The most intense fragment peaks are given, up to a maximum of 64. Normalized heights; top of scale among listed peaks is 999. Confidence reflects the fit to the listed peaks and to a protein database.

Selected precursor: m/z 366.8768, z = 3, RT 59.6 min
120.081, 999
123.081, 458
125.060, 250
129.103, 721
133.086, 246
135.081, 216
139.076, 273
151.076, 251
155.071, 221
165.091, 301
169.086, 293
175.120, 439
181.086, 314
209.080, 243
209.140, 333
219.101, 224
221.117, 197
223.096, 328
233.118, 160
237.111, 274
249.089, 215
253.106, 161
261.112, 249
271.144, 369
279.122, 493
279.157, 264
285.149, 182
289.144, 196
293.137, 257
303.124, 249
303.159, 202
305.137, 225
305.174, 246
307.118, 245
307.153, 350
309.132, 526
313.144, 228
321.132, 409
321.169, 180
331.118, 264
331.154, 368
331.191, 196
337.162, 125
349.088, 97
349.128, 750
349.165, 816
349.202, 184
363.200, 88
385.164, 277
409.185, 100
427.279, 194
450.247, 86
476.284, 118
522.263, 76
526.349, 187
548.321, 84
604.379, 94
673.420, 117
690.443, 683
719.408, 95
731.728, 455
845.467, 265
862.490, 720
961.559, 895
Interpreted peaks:
120.081  F immonium
175.120  y1
209.140  a2
409.185  b4
427.279  y3-NH3
526.349  y4-NH3
673.420  y5-NH3
690.443  y5
845.467  y7-NH3
862.490  y7
961.559  y8
Leading candidate: HVGDFVRLR (prob. 98%)
PTMs: none; Formula: C49H79N17O12; Precursor mass error: -0.8 ppm; Intensity explained: 26%; Observed mass: 1097.609 Da; Residues the ladder does not order: G3-D4, F5-L8

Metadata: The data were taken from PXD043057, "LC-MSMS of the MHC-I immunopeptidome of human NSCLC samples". The biological source of the sample is Homo sapiens. The sample: material: lung tumor tissue; clinical group: non-small cell lung carcinoma; extract: MHC class I immunoprecipitation (W6/32), eluted peptides. No protease digestion was performed before the peptides were measured. Instrument: orbitrap.